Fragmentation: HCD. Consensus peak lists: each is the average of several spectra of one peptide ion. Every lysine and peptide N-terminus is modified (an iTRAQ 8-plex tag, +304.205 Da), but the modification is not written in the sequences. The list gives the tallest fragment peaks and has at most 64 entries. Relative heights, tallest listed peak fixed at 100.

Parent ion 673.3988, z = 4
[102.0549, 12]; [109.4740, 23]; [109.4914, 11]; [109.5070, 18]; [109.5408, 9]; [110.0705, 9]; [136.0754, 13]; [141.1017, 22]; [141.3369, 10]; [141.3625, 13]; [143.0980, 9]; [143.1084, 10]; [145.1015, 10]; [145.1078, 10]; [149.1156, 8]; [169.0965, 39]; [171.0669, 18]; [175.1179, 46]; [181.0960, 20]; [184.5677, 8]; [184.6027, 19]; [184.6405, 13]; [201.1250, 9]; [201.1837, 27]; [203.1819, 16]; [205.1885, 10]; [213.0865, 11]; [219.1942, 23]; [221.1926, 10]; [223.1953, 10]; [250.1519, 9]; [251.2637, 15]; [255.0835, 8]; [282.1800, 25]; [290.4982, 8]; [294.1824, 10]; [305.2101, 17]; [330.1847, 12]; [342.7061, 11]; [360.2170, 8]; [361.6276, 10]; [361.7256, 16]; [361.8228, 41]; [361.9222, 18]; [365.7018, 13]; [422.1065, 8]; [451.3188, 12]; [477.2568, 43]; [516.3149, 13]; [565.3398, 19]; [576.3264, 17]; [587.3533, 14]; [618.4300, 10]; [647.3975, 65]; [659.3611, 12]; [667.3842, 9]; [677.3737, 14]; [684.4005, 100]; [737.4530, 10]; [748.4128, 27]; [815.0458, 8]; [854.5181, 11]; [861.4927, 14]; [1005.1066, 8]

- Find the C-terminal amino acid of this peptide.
  R (arginine).

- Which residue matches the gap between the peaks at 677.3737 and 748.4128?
  The residue matching the gap of 71.0391 is alanine (A), residue mass 71.0371.

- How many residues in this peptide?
  20 amino acid residues.

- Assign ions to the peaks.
  - 175.1179: y1
- 250.1519: y4-NH3^2
- 282.1800: internal PAI
- 294.1824: y5^2
- 305.2101: tag ion
- 342.7061: y6^2
- 477.2568: b2
- 516.3149: y4
- 576.3264: b3
- 587.3533: y5
- 647.3975: b7^2
- 659.3611: b4-H2O
- 667.3842: y6-NH3
- 677.3737: b4
- 684.4005: y6
- 737.4530: b9-H2O^2
- 748.4128: b5
- 854.5181: y8
- 861.4927: b6

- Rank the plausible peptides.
  GDVTALKPTIMTAVPAILDR
Assignment confidence: almost certain
Other contenders: nothing close

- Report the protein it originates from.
  Long chain acyl-CoA synthetase 9, chloroplastic (LACS9, Q9CAP8), residues 336 to 355.